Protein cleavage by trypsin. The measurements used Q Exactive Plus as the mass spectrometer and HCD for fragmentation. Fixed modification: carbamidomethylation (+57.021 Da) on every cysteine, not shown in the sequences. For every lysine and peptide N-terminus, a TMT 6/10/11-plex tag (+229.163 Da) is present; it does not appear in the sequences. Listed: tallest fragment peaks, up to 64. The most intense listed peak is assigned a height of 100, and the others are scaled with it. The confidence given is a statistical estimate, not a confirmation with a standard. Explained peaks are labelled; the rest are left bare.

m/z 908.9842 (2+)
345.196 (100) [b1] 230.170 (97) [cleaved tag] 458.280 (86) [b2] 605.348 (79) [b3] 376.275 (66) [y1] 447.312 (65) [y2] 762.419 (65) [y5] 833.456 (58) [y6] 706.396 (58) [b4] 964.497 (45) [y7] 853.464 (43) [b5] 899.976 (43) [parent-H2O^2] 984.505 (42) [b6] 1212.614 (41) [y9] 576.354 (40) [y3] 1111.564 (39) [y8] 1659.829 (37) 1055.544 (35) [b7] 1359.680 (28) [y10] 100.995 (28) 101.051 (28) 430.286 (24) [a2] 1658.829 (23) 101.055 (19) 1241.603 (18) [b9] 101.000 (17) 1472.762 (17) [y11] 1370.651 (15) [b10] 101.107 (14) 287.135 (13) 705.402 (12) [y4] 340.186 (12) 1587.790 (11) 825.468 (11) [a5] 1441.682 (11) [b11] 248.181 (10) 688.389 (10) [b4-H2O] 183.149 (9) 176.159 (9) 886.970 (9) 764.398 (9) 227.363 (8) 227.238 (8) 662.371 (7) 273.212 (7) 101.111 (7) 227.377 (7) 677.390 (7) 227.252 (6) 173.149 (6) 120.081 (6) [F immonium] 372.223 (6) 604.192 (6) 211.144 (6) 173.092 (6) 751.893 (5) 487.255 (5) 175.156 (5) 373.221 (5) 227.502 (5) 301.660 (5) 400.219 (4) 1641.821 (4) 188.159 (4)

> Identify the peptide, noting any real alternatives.
DLFTFMAGEEAK, confident, 99%

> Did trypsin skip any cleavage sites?
No.

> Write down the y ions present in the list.
y1, y2, y3, y4, y5, y6, y7, y8, y9, y10 and y11.

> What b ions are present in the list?
b1, b2, b3, b4, b5, b6, b7, b9, b10 and b11.

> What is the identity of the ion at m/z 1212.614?
It is y9 at m/z 1212.614: the last 9 residues (TFMAGEEAK), charge 1+.